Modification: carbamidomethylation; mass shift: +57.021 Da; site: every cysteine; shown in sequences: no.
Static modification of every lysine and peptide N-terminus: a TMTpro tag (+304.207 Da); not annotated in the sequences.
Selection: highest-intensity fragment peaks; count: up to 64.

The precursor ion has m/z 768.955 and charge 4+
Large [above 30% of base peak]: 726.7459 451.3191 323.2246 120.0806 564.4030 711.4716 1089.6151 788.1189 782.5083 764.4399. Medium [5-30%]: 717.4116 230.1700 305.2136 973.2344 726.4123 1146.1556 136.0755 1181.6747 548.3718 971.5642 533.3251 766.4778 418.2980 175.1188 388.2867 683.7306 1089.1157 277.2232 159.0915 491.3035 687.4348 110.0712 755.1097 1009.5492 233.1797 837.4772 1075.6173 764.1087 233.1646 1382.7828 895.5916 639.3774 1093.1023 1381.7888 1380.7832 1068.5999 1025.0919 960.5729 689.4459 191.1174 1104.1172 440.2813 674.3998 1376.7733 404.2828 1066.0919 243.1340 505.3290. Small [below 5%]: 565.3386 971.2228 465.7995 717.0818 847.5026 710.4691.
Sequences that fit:
1. LDLERKVESLQEEIAFLK, 99%
Modified residues: only the fixed ones; Calculated mass: 3071.8052 Da; Share of listed intensity explained: 56%; Measured neutral mass: 3071.791 Da
Peak identities: 120.0806 -> F immonium, 243.1340 -> LE internal, 305.2136 -> whole tag, 418.2980 -> b1, 451.3191 -> y1, 505.3290 -> a2, 533.3251 -> b2, 564.4030 -> y2, 683.7306 -> b12+++, 711.4716 -> y3, 726.7459 -> b13+++, 764.4399 -> b14+++, 782.5083 -> y4, 788.1189 -> b15+++, 847.5026 -> y16+++, 895.5916 -> y5, 960.5729 -> b11++, 1025.0919 -> b12++, 1089.6151 -> b13++, 1146.1556 -> b14++, 1181.6747 -> b15++

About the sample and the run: Species: Homo sapiens. Enzyme used for proteolysis: trypsin. Recorded with HCD fragmentation (instrument: Orbitrap Exploris 480).